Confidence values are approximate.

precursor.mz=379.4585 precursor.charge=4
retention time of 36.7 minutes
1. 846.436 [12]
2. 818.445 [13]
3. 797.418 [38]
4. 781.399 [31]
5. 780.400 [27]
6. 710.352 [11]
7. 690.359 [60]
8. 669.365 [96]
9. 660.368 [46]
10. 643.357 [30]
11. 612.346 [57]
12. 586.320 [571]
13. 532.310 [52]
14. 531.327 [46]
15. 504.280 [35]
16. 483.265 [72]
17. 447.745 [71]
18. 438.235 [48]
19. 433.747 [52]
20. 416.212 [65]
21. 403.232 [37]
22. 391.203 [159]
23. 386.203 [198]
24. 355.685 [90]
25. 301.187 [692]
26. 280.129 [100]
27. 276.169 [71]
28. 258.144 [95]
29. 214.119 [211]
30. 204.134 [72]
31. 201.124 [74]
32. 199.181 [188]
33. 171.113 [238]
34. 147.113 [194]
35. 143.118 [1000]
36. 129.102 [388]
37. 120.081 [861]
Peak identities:
y1+: 147.11
y3+: 403.23
b2+: 276.17
b6++: 355.69
b7+: 781.40
b7++: 391.20
b8++: 447.75
b9++: 483.27
y1-H2O+: 129.10
y2-NH3+: 258.14
y3-NH3+: 386.20
imm(F): 120.08
Putative peptide: FKEPAHALAFQQK (very strong, 99%)
Mods: none
Theoretical neutral mass: 1513.8041 Da
Explained intensity: 37%
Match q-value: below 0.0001
Source protein: RNA-binding protein 33 (Rbm33, Q9CXK9)
Organism: Mus musculus
Observed mass: 1513.805 Da

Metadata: Organism: Mus musculus. Experimental condition: material: nuclear extract; extract: GFP-trap immunoprecipitate. enzyme=trypsin. Run on Q Exactive HF-X, fragmented with HCD.